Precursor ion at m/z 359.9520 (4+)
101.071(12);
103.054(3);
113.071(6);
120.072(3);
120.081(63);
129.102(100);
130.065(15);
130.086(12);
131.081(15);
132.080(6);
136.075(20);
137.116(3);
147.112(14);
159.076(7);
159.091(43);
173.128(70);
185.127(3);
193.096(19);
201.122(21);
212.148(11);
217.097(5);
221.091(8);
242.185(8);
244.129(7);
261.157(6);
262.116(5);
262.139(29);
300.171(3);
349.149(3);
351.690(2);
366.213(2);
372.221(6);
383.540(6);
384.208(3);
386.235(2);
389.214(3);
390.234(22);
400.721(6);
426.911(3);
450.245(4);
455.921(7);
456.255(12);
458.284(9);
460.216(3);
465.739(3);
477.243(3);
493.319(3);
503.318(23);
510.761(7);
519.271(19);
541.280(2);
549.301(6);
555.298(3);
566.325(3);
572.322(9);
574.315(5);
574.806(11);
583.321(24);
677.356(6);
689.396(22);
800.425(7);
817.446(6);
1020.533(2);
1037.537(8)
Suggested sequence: ASLKGYQWLKDK (fairly high)
Mods: none | Calculated monoisotopic mass: 1435.7823 Da
Peak assignments: y(1) at 147.11; y(2) at 262.14; y(3) at 390.23; y(4) at 503.32; y(5) at 689.40; y(6) at 817.45; y(8) at 1037.54; y(8)++ at 519.27; y(9)++ at 583.32; y(9)+++ at 389.21; y(10)+++ at 426.91; y(11)+++ at 455.92; b(2) at 159.08; y(1)-H2O at 129.10; y(1)-NH3 at 130.09; y(2)-H2O at 244.13; y(3)-H2O at 372.22; y(6)-NH3 at 800.43; y(6)-NH3++ at 400.72; y(8)-NH3++ at 510.76; y(9)-H2O++ at 574.32; y(9)-NH3++ at 574.81; a(2) at 131.08; int SL-CO at 173.13; int GY-CO at 193.10; int SL at 201.12; int GY at 221.09; int LK at 242.19; int WL at 300.17; int GYQ at 349.15; int SLKG at 386.24; int KGYQ at 477.24; imm. Q at 101.07; imm. Y at 136.08; imm. W at 159.09

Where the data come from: Origin (species): Homo sapiens. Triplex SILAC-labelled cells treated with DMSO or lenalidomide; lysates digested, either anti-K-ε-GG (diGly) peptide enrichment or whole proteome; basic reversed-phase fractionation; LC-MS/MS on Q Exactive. Experimental condition: extract: whole proteome; method: triplex SILAC (light/medium/heavy), basic reversed-phase fractionation, Q Exactive; silac mix: light lenalidomide 1 uM, medium lenalidomide 10 uM, heavy DMSO; fraction: 12. The protease used was trypsin. The method of fragmentation was HCD.